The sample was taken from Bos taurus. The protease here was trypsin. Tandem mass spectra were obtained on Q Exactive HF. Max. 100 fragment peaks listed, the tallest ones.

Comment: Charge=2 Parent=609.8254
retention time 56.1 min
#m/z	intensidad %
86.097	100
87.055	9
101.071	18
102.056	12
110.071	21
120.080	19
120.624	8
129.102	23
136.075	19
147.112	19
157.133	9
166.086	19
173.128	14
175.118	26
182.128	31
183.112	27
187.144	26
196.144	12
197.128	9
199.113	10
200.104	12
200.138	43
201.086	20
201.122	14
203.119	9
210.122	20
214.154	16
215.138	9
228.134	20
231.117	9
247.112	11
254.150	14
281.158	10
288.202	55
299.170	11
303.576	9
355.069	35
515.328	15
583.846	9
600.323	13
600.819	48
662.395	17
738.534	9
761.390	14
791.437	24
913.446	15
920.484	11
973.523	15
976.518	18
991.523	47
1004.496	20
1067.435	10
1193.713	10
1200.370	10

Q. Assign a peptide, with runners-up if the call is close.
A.
- QVAEQ[+0.9840]FLNIR (98%)

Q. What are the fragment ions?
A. imm L/I = 86.097, imm N = 87.055, a1 = 101.071, imm E = 102.056, imm F = 120.080, y1 = 175.118, a2 = 200.138, AE internal = 201.086, b2-H2O = 210.122, b2 = 228.134, b3-H2O = 281.158, y2 = 288.202, b3 = 299.170, y4 = 515.328, precursor-H2O++ = 600.819, y5 = 662.395, y6 = 791.437, b8-H2O = 913.446, y7 = 920.484, y8 = 991.523